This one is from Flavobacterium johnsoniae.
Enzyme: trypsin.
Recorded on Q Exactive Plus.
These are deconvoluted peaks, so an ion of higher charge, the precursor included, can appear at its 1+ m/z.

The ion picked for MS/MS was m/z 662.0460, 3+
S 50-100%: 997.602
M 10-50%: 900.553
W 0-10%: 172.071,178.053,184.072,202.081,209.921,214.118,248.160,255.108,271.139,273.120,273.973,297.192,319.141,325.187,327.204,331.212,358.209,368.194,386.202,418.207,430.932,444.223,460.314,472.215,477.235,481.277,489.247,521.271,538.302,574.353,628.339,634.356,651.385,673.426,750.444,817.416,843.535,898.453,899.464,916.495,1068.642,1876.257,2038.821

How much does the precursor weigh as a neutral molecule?
The m/z less the proton mass (1.00728), all multiplied by 3, is 1983.116 Da.

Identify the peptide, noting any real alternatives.
GGSALLFGNVAPGGIVNLVTK
Match probability: 0.99

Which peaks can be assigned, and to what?
y10 (997.60), y9 (900.55), y11 (1068.64), y6 (673.43), y8 (843.54), y5 (574.35), b10 (916.50), y2 (248.16), b3-H2O (184.07), internal GNV (271.14), a5 (358.21), b5 (386.20), b5-H2O (368.19), internal VAPG (325.19), b10-NH3 (899.46), b4-H2O (255.11), internal PGGIVN (538.30), internal FGN (319.14), internal GN (172.07), internal IVN (327.20), b4 (273.12), b9 (817.42), b7-H2O (628.34), internal NV (214.12), b6-H2O (481.28), internal FGNV (418.21), y4 (460.31), b3 (202.08)

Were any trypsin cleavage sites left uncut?
None were missed.

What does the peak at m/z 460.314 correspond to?
For m/z 460.314, the assignment is y4: the last 4 residues (LVTK), charge 1+.

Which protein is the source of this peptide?
Iron complex outermembrane recepter protein (SAMN05444388_10520, A0A1M5NI94), residues 149 to 169.